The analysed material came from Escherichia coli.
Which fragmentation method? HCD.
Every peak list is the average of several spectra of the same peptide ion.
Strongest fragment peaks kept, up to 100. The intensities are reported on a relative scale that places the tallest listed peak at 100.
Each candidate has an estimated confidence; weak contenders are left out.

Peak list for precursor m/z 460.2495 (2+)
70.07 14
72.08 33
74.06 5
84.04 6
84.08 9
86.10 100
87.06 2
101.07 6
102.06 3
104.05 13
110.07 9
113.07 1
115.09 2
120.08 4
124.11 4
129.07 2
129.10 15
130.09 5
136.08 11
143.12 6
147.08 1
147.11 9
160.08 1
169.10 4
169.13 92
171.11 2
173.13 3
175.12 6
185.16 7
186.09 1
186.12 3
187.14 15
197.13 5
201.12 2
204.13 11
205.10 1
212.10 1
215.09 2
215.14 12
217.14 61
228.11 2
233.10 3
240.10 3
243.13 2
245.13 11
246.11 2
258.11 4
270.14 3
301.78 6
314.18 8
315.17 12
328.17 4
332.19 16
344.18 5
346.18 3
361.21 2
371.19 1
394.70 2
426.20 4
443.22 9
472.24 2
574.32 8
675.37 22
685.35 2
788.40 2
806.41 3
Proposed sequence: LMTLEQGK
How sure: confident
Modifications: none | Formula: C39H70N10O13S | Species: Escherichia coli
Annotated peaks:
ion	m/z
imm(T)	74.06
imm(E-H2O)	84.04
imm(K-NH3)	84.08
imm(L/I)	86.10
imm(Q)	101.07
imm(E)	102.06
imm(M)	104.05
y1-H2O	129.10
y1-NH3	130.09
y1	147.11
internal-QG	186.09
y2-H2O	186.12
internal-TL-CO	187.14
internal-TL-H2O	197.13
y2	204.13
internal-MT-CO	205.10
internal-MT-H2O	215.09
internal-TL	215.14
a2	217.14
internal-MT	233.10
internal-EQ-H2O	240.10
internal-LE	243.13
b2	245.13
internal-EQ	258.11
y3-H2O	314.18
y3-NH3	315.17
b3-H2O	328.17
y3	332.19
internal-TLE	344.18
b3	346.18
internal-LEQ	371.19
y7-H2O(2+)	394.70
y4-H2O	443.22
internal-TLEQ	472.24
y5	574.32
y6	675.37
y7-H2O	788.40
y7	806.41